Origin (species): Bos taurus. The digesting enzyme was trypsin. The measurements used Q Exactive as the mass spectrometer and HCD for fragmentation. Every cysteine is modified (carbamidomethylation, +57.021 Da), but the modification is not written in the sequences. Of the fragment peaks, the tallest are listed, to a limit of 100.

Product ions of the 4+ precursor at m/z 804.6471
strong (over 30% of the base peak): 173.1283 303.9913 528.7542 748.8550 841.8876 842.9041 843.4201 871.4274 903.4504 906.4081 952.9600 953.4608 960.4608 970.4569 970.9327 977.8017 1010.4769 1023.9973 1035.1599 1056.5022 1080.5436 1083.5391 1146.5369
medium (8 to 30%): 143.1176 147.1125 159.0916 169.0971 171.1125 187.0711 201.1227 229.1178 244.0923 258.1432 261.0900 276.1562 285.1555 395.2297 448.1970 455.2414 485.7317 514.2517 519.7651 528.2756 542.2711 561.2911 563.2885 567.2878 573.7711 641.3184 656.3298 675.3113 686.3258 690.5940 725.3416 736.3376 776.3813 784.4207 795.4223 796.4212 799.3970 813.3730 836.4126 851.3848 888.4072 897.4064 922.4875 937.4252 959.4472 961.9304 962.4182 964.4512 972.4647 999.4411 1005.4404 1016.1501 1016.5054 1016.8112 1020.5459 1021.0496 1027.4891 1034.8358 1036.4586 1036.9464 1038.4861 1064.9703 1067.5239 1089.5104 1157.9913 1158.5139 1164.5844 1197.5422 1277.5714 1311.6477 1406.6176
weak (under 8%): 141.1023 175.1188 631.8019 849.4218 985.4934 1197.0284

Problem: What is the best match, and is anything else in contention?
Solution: LGNPTRSEDLLDYGPFRDIPAYSQDTFK
Reliability: 99%

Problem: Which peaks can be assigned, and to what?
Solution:
ion	m/z
y1 +K	147.1125
y3 +TF	395.2297
y6 +SQD	725.3416
y7 +Y	888.4072
y8 +A	959.4472
y9 +P	1056.5022
y9++	528.7542
y15++	871.4274
y16++ +Y	952.9600
y17++ +D	1010.4769
y25+++	977.8017
y27+++ +GN	1034.8358
b2 +LG	171.1125
b3 +N	285.1555
b9	970.4569
b9++	485.7317
b10 +L	1083.5391
b10++	542.2711
b12 +LD	1311.6477
b12++	656.3298
b18++	1023.9973
b19++ +I	1080.5436
b21++ +PA	1164.5844
y9-H2O	1038.4861
a2	143.1176
y16++ isotope	953.4608
Likely also present: AFVHWYVGEGMEEGEFSEAREDMAALEK (4+), giving y2 276.1562, b4 455.2414, b5 641.3184, b7 903.4504, b9 1089.5104, b10 1146.5369, b11 1277.5714, b12 1406.6176